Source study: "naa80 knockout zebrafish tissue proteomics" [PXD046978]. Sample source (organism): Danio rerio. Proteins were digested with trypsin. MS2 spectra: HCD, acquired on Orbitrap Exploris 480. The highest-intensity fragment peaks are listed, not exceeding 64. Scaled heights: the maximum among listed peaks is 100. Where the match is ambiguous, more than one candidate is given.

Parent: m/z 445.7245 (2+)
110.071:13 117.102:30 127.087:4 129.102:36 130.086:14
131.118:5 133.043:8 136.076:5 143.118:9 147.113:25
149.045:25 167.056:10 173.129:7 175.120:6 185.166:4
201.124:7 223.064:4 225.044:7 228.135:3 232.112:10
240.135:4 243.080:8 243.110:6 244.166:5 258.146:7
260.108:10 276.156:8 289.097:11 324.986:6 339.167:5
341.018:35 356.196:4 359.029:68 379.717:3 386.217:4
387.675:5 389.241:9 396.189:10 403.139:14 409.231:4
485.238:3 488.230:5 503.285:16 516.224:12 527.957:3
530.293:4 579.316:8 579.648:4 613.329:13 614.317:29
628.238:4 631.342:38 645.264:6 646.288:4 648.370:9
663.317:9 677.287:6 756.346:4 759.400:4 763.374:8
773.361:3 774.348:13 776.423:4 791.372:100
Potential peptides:
1) VC[Carbamidomethyl]QNLEK	0.99
PTMs: carbamidomethylation on C2 | Elemental formula: C36H63N11O13S | Theoretical neutral mass: 889.4328 Da | Error: +1.9 ppm | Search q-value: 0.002 | Protein: Dipeptidyl peptidase 3 (dpp3, Q6DI20) | Residues: 258-264 | Measured neutral mass: 889.434 Da
Fragment ions: y1 147.11 | y2 276.16 | y3 389.24 | y4 503.29 | y5 631.34 | y6 791.37 | y6^2 396.19 | b2 260.11 | y1-H2O 129.10 | y1-NH3 130.09 | y2-H2O 258.15 | y5-H2O 613.33 | y5-NH3 614.32 | y6-H2O 773.36 | y6-NH3 774.35 | y6-NH3^2 387.68 | a2 232.11 | internal NL 228.14 | internal QN 243.11 | internal C[Carbamidomethyl]Q 289.10 | internal QNL 356.20 | internal C[Carbamidomethyl]QN 403.14 | internal QNLE 485.24 | internal C[Carbamidomethyl]QNL 516.22 | imm(C(cam)) 133.04